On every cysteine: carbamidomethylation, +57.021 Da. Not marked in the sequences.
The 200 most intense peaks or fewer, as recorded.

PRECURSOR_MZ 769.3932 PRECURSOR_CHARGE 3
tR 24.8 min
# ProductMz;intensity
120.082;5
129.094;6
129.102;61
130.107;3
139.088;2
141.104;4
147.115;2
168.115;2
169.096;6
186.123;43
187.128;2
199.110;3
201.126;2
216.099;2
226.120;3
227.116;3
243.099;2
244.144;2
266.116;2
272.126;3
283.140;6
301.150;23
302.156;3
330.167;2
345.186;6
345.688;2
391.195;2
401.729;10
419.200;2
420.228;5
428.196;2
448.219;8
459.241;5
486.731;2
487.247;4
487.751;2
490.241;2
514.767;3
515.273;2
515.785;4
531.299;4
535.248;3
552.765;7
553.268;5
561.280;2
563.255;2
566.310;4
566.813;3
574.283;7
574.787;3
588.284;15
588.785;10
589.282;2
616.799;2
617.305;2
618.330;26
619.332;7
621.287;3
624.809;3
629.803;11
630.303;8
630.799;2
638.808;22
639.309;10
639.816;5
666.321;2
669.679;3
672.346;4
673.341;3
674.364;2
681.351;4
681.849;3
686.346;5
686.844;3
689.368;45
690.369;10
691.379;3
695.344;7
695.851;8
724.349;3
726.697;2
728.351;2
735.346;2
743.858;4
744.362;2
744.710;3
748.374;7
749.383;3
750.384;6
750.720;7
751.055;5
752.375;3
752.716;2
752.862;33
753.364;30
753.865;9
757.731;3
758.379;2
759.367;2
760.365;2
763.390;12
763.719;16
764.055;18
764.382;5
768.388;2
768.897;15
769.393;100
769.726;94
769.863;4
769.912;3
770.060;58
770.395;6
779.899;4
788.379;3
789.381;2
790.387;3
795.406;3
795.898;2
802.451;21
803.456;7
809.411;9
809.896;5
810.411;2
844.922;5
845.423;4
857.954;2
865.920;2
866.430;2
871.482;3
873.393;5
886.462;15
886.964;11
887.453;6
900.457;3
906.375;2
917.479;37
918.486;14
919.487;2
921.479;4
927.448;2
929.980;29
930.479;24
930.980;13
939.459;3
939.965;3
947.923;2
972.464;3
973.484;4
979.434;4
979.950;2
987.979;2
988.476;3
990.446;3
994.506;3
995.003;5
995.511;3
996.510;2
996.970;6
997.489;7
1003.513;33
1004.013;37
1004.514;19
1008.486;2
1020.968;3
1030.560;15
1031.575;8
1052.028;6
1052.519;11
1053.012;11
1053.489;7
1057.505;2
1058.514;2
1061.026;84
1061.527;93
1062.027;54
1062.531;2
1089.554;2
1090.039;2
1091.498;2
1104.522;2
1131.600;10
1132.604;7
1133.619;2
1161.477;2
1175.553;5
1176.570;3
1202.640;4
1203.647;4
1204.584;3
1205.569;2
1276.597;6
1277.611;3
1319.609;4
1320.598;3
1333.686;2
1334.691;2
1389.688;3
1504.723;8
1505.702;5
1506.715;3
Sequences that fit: {"GKDFSGRPQMATLDIASNNRK": 0.99}
Calculated mass: 2305.1597 Da | From protein: Steroid 17-alpha-hydroxylase/17,20 lyase (CYP17A1, P05093) | Taxon: Homo sapiens | Residues whose order the peaks leave open: P8-Q9, N18-R20
Ions assigned: 147.115 [y(1) +K]; 531.299 [y(4) +NNR]; 618.330 [y(5) +S]; 689.368 [y(6) +A]; 345.186 [y(6)++]; 802.451 [y(7) +I]; 401.729 [y(7)++]; 917.479 [y(8) +D]; 459.241 [y(8)++]; 1030.560 [y(9) +L]; 515.785 [y(9)++]; 1131.600 [y(10) +T]; 566.310 [y(10)++]; 1202.640 [y(11) +A]; 1333.686 [y(12) +M]; 779.899 [y(14)++ +PQ]; 857.954 [y(15)++ +R]; 886.462 [y(16)++ +G]; 929.980 [y(17)++ +S]; 1003.513 [y(18)++ +F]; 1061.026 [y(19)++ +D]; 750.384 [y(20)+++ +K]; 186.123 [b(2) +GK]; 301.150 [b(3) +D]; 448.219 [b(4) +F]; 535.248 [b(5) +S]; 748.374 [b(7) +GR]; 973.484 [b(9) +PQ]; 487.247 [b(9)++]; 1104.522 [b(10) +M]; 552.765 [b(10)++]; 1175.553 [b(11) +A]; 588.284 [b(11)++]; 1276.597 [b(12) +T]; 638.808 [b(12)++]; 1389.688 [b(13) +L]; 695.344 [b(13)++]; 1504.723 [b(14) +D]; 752.862 [b(14)++]; 809.411 [b(15)++ +I]; 844.922 [b(16)++ +A]; 129.102 [y(1)-H2O]; 672.346 [y(6)-NH3]; 900.457 [y(8)-NH3]; 994.506 [y(18)-H2O++]; 995.003 [y(18)-NH3++]; 1052.028 [y(19)-H2O++]; 1052.519 [y(19)-NH3++]; 168.115 [b(2)-H2O]; 169.096 [b(2)-NH3]; 283.140 [b(3)-H2O]; 216.099 [b(4)-NH3++]; 629.803 [b(12)-H2O++]; 686.346 [b(13)-H2O++]; 743.858 [b(14)-H2O++]; 763.390 [prec-H2O+++]; 769.393 [prec+++]; 226.120 [internal-PQ]; 330.167 [internal-TLD]; 391.195 [internal-KDF]; 428.196 [internal-PQMA]; 120.082 [F immonium]; 130.107 [y(1)-H2O iso1]; 187.128 [b(2) iso1]; 302.156 [b(3) iso1]; 345.688 [y(6)++ iso1]; 487.751 [b(9)++ iso1]; 553.268 [b(10)++ iso1]; 566.813 [y(10)++ iso1]; 588.785 [b(11)++ iso1]; 589.282 [b(11)++ iso2]; 619.332 [y(5) iso1]; 630.303 [b(12)-H2O++ iso1]; 630.799 [b(12)-H2O++ iso2]; 639.309 [b(12)++ iso1]; 639.816 [b(12)++ iso2]; 686.844 [b(13)-H2O++ iso1]; 690.369 [y(6) iso1]; 691.379 [y(6) iso2]; 695.851 [b(13)++ iso1]; 744.362 [b(14)-H2O++ iso1]; 749.383 [b(7) iso1]; 750.720 [y(20)+++ iso1]; 751.055 [y(20)+++ iso2]; 753.364 [b(14)++ iso1]; 753.865 [b(14)++ iso2]; 763.719 [prec-H2O+++ iso1]; 764.055 [prec-H2O+++ iso2]; 769.726 [prec+++ iso1]; 770.060 [prec+++ iso2]; 770.395 [prec+++ iso3]; 803.456 [y(7) iso1]; 845.423 [b(16)++ iso1]; 886.964 [y(16)++ iso1]; 918.486 [y(8) iso1]; 919.487 [y(8) iso2]; 930.479 [y(17)++ iso1]; 930.980 [y(17)++ iso2]; 995.511 [y(18)-NH3++ iso1]; 1004.013 [y(18)++ iso1]; 1004.514 [y(18)++ iso2]; 1053.012 [y(19)-NH3++ iso1]; 1061.527 [y(19)++ iso1]; 1062.027 [y(19)++ iso2]; 1062.531 [y(19)++ iso3]; 1132.604 [y(10) iso1]; 1203.647 [y(11) iso1]; 1277.611 [b(12) iso1]; 1334.691 [y(12) iso1]

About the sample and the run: Sample from Homo sapiens. Protein digestion was performed with trypsin. The fragments were produced by HCD.